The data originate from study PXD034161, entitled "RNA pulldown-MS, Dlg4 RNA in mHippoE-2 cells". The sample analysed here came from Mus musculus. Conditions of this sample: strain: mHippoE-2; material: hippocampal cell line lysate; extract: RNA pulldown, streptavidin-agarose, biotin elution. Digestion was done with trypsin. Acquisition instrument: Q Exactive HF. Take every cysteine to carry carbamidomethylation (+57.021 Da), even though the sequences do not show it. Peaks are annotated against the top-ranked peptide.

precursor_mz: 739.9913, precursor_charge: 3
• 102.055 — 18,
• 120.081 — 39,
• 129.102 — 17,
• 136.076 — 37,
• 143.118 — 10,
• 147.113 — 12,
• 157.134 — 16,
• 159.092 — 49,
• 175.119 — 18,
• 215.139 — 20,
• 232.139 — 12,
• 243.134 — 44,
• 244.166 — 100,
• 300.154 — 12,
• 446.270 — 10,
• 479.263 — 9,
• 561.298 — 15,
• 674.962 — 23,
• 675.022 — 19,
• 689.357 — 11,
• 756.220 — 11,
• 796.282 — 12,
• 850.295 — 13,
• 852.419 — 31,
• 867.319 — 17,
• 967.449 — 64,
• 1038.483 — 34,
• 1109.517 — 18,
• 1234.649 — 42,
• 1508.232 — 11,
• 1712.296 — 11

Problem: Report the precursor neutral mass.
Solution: 2216.952 Da [(m/z − 1.00728) × 3].

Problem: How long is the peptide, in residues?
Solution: Number of residues: 19.

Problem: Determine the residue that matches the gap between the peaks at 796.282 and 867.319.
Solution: With a residue mass of 71.037, alanine (A) matches the gap of 71.037.

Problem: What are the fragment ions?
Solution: 102.055 a_1+ | 120.081 immonium F | 136.076 immonium Y | 175.119 y_1+ | 215.139 internal TI | 232.139 y_2+ | 243.134 internal LE | 446.270 y_4+ | 561.298 y_5+ | 796.282 b_6+ | 850.295 b_7-NH3+ | 867.319 b_7+ | 967.449 y_8+ | 1038.483 y_9+ | 1109.517 y_10+

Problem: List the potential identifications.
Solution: EM[+15.9949]EENFALEAANYEDTIGR
Probability: 0.99